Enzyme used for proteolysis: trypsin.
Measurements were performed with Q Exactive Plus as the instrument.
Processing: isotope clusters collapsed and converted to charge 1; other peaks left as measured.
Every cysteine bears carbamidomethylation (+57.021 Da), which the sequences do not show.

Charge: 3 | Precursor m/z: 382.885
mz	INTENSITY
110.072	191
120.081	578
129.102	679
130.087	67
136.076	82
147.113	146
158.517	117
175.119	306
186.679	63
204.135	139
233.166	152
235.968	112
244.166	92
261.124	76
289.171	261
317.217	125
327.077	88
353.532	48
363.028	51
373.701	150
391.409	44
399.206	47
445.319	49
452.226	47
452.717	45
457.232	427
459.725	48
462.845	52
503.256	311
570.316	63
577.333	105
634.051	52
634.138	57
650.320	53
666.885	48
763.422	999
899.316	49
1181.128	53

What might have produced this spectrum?
YRHLPYIGK [confident, 99%]

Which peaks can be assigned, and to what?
{"y1": 147.113, "y2": 204.135, "y3": 317.217, "y5": 577.333, "y5²⁺": 289.171, "b3": 457.232, "b4": 570.316, "y1-H2O": 129.102, "y1-NH3": 130.087, "immonium H": 110.072, "immonium Y": 136.076}

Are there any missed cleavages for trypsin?
It contains 1, located after R2.

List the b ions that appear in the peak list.
b3 and b4.

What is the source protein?
Hypoxanthine phosphoribosyltransferase (hpt, P0A9M2), residues 164 to 172.